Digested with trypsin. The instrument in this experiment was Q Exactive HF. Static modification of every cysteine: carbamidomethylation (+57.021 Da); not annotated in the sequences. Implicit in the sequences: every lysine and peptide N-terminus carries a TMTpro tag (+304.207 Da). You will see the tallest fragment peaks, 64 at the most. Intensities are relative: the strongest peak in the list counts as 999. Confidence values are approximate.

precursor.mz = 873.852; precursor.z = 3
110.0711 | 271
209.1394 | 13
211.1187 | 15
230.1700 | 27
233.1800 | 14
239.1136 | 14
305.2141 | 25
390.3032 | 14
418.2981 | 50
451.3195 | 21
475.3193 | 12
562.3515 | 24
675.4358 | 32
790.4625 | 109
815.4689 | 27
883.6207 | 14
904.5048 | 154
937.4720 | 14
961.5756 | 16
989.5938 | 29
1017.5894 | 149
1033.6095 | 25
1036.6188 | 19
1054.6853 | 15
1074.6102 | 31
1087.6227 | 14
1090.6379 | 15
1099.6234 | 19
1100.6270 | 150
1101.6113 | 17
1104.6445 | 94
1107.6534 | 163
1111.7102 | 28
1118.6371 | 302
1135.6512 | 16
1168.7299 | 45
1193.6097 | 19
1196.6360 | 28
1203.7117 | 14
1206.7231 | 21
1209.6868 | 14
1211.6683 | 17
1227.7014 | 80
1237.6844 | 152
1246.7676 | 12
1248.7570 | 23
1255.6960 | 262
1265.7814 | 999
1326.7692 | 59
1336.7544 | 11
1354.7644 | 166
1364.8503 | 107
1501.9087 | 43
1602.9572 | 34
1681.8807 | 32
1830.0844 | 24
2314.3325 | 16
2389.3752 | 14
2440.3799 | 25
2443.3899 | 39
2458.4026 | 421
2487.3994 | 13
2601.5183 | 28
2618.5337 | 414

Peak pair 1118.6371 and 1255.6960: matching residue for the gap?
The separation is 137.0589, consistent with histidine (H) at residue mass 137.0589.

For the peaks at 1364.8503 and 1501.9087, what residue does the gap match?
A difference of 137.0584 is observed; it matches histidine (H), residue mass 137.0589.

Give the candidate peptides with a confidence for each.
IGSLDNITHVPGGGNKK
ID confidence: 99%
Other candidates: -

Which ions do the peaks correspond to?
imm. H at 110.0711 | int. TH-CO at 211.1187 | int. TH at 239.1136 | tag ion at 305.2141 | a1 at 390.3032 | b1 at 418.2981 | y1 at 451.3195 | b2 at 475.3193 | b3 at 562.3515 | b4 at 675.4358 | b5 at 790.4625 | int. PGGGNK at 815.4689 | y2 at 883.6207 | b6 at 904.5048 | a7 at 989.5938 | b7 at 1017.5894 | y4 at 1054.6853 | a8 at 1090.6379 | b8-H2O at 1100.6270 | y5 at 1111.7102 | b8 at 1118.6371 | y6 at 1168.7299 | a9 at 1227.7014 | b9-H2O at 1237.6844 | y7-NH3 at 1248.7570 | b9 at 1255.6960 | y7 at 1265.7814 | a10 at 1326.7692 | b10-H2O at 1336.7544 | b10 at 1354.7644 | y8 at 1364.8503 | y9 at 1501.9087 | y10 at 1602.9572 | y12 at 1830.0844

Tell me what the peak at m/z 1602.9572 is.
m/z 1602.9572, ion y10, the last 10 residues (THVPGGGNKK), charge 1+.

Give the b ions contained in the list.
b1, b2, b3, b4, b5, b6, b7, b8, b9 and b10.

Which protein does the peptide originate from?
Microtubule-associated protein tau (Mapt, P19332), residues 665 to 681 (not unique: other genes encoding it, 1).